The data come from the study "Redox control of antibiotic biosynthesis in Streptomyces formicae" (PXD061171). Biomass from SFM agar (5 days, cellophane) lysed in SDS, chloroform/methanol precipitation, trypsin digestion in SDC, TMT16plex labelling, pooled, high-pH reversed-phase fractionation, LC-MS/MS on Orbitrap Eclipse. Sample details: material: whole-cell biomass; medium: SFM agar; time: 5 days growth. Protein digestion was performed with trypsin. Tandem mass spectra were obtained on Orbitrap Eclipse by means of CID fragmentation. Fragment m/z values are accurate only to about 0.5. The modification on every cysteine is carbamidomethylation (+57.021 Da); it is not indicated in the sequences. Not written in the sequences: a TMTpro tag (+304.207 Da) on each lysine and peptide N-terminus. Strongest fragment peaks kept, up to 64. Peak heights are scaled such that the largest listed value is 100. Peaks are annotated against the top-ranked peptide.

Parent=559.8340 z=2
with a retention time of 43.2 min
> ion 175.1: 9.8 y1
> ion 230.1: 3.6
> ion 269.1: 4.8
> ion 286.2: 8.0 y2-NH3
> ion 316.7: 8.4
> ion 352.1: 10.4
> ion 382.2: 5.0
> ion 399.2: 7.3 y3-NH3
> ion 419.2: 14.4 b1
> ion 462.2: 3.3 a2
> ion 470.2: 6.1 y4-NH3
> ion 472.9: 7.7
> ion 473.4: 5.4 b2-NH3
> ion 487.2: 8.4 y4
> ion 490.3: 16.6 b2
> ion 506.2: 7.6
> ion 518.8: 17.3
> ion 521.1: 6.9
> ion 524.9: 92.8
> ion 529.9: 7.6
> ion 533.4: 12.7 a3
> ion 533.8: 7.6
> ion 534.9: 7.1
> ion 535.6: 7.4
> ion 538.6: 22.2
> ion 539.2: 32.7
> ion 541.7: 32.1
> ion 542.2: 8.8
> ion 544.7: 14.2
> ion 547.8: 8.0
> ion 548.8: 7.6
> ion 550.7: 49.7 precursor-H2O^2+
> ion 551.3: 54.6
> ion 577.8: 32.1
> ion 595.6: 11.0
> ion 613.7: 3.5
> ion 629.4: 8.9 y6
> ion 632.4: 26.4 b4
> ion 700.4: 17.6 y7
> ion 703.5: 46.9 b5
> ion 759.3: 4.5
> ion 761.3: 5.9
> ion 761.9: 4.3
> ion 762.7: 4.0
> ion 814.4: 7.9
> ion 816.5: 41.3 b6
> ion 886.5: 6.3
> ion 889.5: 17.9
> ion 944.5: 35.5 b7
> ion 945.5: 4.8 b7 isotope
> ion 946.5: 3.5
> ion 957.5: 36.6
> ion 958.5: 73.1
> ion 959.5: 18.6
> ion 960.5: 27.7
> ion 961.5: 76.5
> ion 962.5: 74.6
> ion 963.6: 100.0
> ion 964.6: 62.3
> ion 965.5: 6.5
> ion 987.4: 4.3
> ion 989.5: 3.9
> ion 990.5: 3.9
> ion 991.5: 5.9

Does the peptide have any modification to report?
Nope.

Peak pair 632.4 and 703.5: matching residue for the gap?
For a gap of 71.1, the match is alanine (A), with residue mass 71.0.

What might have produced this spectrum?
* NAAAALQR | 99%

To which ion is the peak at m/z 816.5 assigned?
The m/z 816.5 peak is b6, meaning the first 6 residues (NAAAAL), charge 1+.

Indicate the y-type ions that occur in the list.
y1, y4, y6 and y7.

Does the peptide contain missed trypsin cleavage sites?
No.